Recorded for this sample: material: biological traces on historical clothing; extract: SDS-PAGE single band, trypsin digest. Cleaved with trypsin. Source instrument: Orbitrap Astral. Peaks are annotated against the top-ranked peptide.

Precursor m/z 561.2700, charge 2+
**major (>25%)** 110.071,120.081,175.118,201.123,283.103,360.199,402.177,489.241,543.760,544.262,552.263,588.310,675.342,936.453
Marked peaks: y1 at 175.118, y3 at 360.199, y4 at 489.241, y5 at 588.310, y6 at 675.342, y9 at 936.453, b4-NH3 at 283.103, precursor-H2O 2+ at 552.263, imm F at 120.081
Assignment: QGGGFSVEQGR 99%
Modified residues: none
Calculated mass: 1120.5261 Da
Bonds covered: 6 of 10
Observed mass: 1120.525 Da
Stretches of unproven order: Q1-G2, G3-F5, Q9-G10